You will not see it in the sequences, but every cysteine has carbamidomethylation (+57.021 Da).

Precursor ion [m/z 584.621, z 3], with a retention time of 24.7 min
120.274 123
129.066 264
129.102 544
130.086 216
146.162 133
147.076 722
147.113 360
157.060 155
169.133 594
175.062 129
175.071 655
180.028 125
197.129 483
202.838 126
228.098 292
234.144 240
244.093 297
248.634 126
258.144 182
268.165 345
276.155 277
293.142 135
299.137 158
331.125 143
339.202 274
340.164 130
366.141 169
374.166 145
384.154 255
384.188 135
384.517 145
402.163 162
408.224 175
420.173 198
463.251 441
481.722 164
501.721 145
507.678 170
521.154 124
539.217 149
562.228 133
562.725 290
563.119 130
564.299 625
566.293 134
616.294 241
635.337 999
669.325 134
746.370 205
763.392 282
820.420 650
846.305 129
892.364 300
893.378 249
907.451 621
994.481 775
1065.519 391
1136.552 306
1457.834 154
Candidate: SSSSAPVAASSGQATTQSK (prob. 0.99)
Elemental formula: C69H118N22O31 | Bond coverage: 13 of 18 | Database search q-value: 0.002 | Termini: one end was not made by the enzyme
Peak annotations:
- 129.102: y1-H2O+
- 130.086: y1-NH3+
- 147.076: a2+
- 147.113: y1+
- 157.060: b2-H2O+
- 169.133: PV-CO internal
- 175.071: b2+
- 197.129: PV internal
- 234.144: y2+
- 244.093: b3-H2O+
- 268.165: APV internal
- 331.125: b4-H2O+
- 339.202: APVA internal
- 402.163: b5-H2O+
- 420.173: b5+
- 463.251: y4+
- 564.299: y5+
- 616.294: b7+
- 635.337: y6+
- 669.325: b8-H2O+
- 746.370: y7-NH3+
- 763.392: y7+
- 820.420: y8+
- 907.451: y9+
- 994.481: y10+
- 1065.519: y11+
- 1136.552: y12+

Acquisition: Digest: trypsin. Fragmentation by HCD; spectra measured on Orbitrap Exploris 480.